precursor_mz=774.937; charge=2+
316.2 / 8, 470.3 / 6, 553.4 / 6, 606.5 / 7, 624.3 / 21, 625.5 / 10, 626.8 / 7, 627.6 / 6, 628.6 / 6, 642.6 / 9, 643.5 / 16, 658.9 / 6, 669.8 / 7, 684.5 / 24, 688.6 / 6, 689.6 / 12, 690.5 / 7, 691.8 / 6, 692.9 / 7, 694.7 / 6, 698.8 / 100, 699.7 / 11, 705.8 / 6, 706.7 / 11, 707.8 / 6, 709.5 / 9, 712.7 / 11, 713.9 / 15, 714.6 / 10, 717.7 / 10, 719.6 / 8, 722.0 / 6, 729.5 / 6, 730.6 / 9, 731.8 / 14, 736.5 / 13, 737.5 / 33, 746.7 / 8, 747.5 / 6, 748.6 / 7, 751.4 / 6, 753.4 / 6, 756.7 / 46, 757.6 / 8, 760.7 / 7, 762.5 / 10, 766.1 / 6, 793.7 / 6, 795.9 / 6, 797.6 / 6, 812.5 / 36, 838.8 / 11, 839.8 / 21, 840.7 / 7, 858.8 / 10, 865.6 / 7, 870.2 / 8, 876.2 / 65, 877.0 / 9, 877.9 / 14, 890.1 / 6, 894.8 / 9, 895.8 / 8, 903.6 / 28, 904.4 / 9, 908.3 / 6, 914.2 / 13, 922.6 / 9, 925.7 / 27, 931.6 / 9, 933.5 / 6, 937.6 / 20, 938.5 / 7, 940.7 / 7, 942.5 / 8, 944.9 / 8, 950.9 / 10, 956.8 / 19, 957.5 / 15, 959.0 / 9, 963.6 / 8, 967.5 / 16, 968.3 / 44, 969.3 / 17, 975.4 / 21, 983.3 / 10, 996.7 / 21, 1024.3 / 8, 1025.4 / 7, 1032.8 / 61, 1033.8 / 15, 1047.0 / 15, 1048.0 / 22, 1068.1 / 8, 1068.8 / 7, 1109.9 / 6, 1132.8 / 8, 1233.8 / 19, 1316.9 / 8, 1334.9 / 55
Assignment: EYFIAIKGPLTTPV
Confidence: 0.99
Other contenders: none
PTMs: none
Chemical formula: C75H117N15O20
Explained intensity: 21%
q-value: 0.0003
Taxon: Bacillus subtilis
Precursor neutral mass: 1547.859 Da
Termini: one end was not made by the enzyme
Ion assignments: 1334.9 is b12, 812.5 is y8, 737.5 is b6, 925.7 is y9, 684.5 is y7, 624.3 is b5, 996.7 is y10, 1233.8 is b11, 709.5 is a6, 922.6 is b8, 1132.8 is b10, 316.2 is y3, 865.6 is b7, 766.1 is precursor-H2O(2+), 553.4 is b4

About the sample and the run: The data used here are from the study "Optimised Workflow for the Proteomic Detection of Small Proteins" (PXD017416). Origin (species): Bacillus subtilis subsp. subtilis str. 168. The sample: strain: 168 trp+; material: cells (intracellular proteins); extract: Arg-C digest; method: LTQ Orbitrap Elite, CID. The technique used to fragment the peptides was CID. Fragment masses are of low resolution, good to about 0.5 m/z.